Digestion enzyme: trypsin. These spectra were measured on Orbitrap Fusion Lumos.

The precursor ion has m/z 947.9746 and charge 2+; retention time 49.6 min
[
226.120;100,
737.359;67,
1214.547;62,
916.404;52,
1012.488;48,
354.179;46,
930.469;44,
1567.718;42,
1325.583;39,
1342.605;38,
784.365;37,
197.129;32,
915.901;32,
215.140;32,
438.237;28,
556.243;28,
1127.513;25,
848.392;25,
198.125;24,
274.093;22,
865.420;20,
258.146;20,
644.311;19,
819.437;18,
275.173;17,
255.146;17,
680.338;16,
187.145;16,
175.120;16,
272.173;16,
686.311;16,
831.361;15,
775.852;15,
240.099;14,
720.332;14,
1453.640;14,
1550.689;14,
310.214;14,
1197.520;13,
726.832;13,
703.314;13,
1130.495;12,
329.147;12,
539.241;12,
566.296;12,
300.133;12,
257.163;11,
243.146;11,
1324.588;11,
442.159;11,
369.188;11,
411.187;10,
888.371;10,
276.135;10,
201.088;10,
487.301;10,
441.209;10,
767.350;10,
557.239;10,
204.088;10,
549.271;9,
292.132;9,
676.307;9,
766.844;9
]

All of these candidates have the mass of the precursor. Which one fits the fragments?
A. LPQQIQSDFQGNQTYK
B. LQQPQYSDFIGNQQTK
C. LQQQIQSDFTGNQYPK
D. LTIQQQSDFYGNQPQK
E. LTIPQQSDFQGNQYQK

Choice E, LTIPQQSDFQGNQYQK. The number of matched b and y ions is 0 for A, 0 for B, 0 for C, 5 for D and 13 for E.

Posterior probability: 0.99
Annotation:
- 275.173: y2
- 438.237: y3
- 566.296: y4
- 680.338: y5
- 737.359: y6
- 865.420: y7
- 1012.488: y8
- 1127.513: y9
- 1214.547: y10
- 1342.605: y11
- 1567.718: y13
- 784.365: y13++
- 215.140: b2
- 257.163: y2-H2O
- 258.146: y2-NH3
- 549.271: y4-NH3
- 720.332: y6-NH3
- 848.392: y7-NH3
- 1197.520: y10-NH3
- 1324.588: y11-H2O
- 1325.583: y11-NH3
- 1453.640: y12-NH3
- 726.832: y12-H2O++
- 1550.689: y13-NH3
- 775.852: y13-NH3++
- 197.129: b2-H2O
- 310.214: b3-H2O
- 187.145: a2
- 198.125: int. PQ-CO
- 226.120: int. PQ
- 276.135: int. FQ
- 292.132: int. QY
- 300.133: int. QGN
- 354.179: int. PQQ
- 441.209: int. PQQS